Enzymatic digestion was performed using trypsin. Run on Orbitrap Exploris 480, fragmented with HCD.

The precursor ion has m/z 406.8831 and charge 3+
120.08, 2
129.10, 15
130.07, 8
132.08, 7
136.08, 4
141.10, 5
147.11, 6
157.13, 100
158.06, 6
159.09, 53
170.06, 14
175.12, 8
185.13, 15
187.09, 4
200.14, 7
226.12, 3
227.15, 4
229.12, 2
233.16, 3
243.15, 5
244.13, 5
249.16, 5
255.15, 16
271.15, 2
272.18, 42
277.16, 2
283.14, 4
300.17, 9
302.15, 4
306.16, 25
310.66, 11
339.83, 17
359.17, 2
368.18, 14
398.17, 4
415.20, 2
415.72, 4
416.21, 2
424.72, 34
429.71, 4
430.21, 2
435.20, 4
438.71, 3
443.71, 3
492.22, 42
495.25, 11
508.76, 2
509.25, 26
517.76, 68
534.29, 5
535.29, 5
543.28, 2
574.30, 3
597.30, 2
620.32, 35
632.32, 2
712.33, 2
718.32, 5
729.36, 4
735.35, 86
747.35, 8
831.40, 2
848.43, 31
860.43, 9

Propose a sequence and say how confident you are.
- AIWLDKGEMR	almost certain, 99%

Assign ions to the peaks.
157.13 [a2]; 735.35 [y6]; 517.76 [y8++]; 159.09 [immonium W]; 492.22 [y4]; 272.18 [int. IW-CO]; 620.32 [y5]; 424.72 [y7++]; 848.43 [y7]; 509.25 [y8-NH3++]; 306.16 [y2]; 185.13 [b2]; 368.18 [y6++]; 310.66 [y5++]; 300.17 [int. IW]; 175.12 [y1]; 244.13 [int. DK]; 718.32 [y6-NH3]; 435.20 [y3]; 415.72 [y7-H2O++]; 302.15 [y5-NH3++]; 574.30 [y9++]; 416.21 [y7-NH3++]; 415.20 [int. WLD]; 831.40 [y7-NH3]; 508.76 [y8-H2O++]; 359.17 [y6-H2O++]; 229.12 [int. LD]

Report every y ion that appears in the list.
y1, y2, y3, y4, y5, y6, y7, y8 and y9.

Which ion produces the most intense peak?
That peak, m/z 157.13, is a2: the first 2 residues (AI), charge 1+, minus CO.

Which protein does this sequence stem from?
Methyl coenzyme M reductase, component A2 (atwA, Q6LZK7, Methanococcus maripaludis), residues 240 to 249.